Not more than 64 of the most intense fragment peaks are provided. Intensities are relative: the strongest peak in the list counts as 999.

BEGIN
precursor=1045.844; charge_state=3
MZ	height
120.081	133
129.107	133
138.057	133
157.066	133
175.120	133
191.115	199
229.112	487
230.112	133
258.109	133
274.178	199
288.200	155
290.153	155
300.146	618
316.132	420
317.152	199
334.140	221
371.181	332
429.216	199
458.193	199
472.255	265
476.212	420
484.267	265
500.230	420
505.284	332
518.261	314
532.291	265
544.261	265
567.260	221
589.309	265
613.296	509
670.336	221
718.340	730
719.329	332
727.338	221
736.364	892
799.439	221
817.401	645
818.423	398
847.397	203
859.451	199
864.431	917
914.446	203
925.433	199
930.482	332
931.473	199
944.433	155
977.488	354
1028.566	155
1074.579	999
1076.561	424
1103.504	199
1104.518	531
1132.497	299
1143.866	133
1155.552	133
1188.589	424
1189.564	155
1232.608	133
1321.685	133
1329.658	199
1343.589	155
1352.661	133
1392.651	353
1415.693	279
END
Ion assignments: 120.08 = imm(F), 175.12 = y1, 191.12 = a2, 258.11 = ADA internal, 290.15 = b3, 334.14 = FAD internal, 476.21 = b5, 589.31 = b6, 613.30 = PMALAE internal, 718.34 = b7, 719.33 = y6-17, 736.36 = y6, 817.40 = b8, 847.40 = y7-17, 864.43 = y7, 930.48 = b9, 1074.58 = y9, 1103.50 = y20^2+, 1188.59 = y10, 1392.65 = y12, 1415.69 = y13-64
Interpretation: AFADALEVIPMALAENSGM(ox)NPIQTMTEVR
Est. probability: 0.85
Could also be: nothing close
Mods: oxidation on M19
Measured neutral mass: 3134.510 Da
Residues whose order the peaks leave open: A1-A3, D4-A5, P10-S17, G18-M19, P21-I22, T24-V28

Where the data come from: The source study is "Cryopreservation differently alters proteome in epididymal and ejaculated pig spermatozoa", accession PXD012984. Sample organism: Sus scrofa domesticus. Recorded for this sample: material: spermatozoa. For digestion, trypsin was used. MS/MS acquired on TripleTOF 5600.